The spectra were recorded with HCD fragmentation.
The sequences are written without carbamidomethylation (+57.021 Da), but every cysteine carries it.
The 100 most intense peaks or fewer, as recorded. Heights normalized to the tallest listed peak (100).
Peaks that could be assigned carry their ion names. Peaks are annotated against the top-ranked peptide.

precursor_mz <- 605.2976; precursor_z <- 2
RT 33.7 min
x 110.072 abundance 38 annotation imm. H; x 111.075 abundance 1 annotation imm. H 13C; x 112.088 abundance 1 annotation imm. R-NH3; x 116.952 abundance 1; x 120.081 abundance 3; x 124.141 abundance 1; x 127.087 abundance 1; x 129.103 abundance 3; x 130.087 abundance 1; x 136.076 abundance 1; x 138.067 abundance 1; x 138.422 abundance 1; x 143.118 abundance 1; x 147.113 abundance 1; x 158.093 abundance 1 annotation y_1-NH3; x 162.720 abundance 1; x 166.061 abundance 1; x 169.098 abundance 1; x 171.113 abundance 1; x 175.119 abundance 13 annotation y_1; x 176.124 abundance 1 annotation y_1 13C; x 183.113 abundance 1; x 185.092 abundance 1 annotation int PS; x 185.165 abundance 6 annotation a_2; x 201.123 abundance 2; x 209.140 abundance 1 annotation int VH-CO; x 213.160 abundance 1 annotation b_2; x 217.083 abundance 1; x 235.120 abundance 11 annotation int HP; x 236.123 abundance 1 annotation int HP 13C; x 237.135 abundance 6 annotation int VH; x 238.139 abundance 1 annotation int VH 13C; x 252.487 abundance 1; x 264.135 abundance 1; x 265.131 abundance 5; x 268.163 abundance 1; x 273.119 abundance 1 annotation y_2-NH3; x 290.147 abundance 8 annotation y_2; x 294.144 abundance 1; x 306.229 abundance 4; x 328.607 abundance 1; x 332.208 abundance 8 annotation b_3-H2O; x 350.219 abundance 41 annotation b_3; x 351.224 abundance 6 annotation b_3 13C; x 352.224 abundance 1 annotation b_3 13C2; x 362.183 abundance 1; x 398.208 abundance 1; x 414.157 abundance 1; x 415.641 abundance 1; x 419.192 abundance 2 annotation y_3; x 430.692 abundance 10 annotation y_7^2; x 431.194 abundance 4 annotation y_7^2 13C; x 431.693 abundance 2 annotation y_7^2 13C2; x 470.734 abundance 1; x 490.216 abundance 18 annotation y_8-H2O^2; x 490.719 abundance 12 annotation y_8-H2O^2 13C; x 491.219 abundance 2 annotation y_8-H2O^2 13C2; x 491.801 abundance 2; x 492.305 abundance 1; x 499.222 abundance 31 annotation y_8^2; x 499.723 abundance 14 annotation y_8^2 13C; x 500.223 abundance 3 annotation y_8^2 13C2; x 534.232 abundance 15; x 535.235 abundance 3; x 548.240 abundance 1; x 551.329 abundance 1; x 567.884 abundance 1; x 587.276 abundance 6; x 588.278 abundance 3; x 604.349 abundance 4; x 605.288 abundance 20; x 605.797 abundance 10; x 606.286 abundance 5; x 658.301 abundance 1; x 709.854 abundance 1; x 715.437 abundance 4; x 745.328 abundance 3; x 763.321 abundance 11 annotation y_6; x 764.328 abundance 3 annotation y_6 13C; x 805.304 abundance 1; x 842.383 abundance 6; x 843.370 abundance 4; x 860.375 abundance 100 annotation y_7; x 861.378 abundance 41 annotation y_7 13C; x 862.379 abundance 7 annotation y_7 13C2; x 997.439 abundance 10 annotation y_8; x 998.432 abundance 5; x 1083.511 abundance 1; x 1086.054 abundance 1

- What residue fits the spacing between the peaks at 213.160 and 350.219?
  Subtraction gives 137.059, which matches the residue mass of histidine (H) (137.059).

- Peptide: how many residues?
  The peptide is 10 residues long.

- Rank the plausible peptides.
  IVHPSQEEDR, probability 0.99

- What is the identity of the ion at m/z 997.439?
  m/z 997.439 is identified as y_8, representing the last 8 residues (HPSQEEDR), charge 1+.

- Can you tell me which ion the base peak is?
  Ion: y_7. m/z: 860.375. Corresponds to the last 7 residues (PSQEEDR), charge 1+.

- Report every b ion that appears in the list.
  b2 and b3.

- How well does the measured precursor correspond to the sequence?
  A theoretical m/z of 605.2966 puts the error at +1.7 ppm.